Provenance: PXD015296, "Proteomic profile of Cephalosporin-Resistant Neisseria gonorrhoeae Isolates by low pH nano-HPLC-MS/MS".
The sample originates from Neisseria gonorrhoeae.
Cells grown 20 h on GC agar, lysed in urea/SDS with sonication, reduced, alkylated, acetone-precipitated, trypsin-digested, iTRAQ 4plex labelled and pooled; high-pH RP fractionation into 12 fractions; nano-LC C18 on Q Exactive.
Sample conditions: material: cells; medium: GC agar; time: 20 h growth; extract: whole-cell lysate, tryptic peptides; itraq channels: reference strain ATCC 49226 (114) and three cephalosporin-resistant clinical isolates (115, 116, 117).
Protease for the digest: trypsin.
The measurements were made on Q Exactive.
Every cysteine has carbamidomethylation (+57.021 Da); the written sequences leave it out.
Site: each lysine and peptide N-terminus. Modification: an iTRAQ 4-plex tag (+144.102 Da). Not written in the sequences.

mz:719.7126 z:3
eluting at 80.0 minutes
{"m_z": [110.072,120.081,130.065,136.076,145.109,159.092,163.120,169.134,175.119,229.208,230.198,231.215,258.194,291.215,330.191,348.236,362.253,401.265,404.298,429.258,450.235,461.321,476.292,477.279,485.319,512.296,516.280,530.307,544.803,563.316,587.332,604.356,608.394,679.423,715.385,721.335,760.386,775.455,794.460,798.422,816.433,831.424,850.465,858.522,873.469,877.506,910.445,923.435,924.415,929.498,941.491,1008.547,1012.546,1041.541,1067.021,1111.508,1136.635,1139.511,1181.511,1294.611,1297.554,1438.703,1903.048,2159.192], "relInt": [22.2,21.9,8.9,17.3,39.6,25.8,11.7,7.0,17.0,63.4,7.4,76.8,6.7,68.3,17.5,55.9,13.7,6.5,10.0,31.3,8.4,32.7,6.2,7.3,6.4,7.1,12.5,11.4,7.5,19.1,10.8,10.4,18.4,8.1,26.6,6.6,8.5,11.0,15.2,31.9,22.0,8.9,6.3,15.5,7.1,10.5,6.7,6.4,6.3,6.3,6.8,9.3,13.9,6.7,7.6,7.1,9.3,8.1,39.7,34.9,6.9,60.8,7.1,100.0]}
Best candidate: NAVTGQTITWM(ox)DAFIGK
Posterior probability: 99%
Modified residues: oxidation on M11 | Calculated mass: 2156.1180 Da | Explained intensity: 39% | Bonds covered: 13 of 16 | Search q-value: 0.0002 | Protein: Na(+)-translocating NADH-quinone reductase subunit B (nqrB, A0A5K1QJ94) | Order taken from the database: N1-A2, I8-W10
Marked peaks:
m/z 291.215: y1
m/z 348.236: y2
m/z 461.321: y3
m/z 608.394: y4
m/z 679.423: y5
m/z 794.460: y6
m/z 941.491: y7
m/z 330.191: b2
m/z 429.258: b3
m/z 530.307: b4
m/z 587.332: b5
m/z 715.385: b6
m/z 816.433: b7
m/z 512.296: b4-H2O
m/z 798.422: b7-H2O
m/z 1012.546: b9-H2O
m/z 401.265: a3
m/z 120.081: immonium F
m/z 159.092: immonium W
m/z 145.109: whole tag